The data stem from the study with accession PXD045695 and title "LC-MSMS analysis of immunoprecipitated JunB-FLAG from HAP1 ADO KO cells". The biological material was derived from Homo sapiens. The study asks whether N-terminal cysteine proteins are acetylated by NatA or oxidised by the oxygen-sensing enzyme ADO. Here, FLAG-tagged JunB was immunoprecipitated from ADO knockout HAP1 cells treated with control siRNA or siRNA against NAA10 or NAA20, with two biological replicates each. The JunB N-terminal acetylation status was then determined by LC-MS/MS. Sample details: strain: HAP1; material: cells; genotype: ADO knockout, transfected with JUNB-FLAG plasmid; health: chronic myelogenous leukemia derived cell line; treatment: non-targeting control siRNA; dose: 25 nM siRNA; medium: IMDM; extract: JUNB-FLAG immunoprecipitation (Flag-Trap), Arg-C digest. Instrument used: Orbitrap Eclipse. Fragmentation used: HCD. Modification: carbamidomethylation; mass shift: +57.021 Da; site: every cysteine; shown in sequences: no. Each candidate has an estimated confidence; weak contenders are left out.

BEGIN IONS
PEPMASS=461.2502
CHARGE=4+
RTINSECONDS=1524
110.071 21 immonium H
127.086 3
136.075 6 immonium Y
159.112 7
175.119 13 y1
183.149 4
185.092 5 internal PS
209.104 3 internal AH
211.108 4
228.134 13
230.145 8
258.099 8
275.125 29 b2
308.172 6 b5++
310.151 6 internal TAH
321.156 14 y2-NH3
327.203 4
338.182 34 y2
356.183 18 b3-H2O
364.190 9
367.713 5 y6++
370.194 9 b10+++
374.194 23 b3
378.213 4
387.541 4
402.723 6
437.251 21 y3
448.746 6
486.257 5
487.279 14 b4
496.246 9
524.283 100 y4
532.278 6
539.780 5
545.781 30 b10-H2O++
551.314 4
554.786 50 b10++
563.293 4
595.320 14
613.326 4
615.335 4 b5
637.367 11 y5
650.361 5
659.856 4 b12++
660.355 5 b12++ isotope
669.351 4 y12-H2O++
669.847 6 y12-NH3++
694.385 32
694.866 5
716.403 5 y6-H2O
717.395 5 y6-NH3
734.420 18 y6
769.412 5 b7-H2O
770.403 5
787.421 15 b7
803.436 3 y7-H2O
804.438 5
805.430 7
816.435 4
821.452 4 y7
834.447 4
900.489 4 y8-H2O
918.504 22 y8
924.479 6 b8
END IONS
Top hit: HHVLQTAHPSPLSVYR (near certain, 99%)
Modifications: none; Monoisotopic mass: 1840.9696 Da; Cleavages seen: 13 of 15; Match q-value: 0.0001; Source protein: Uracil-DNA glycosylase (UNG, P13051)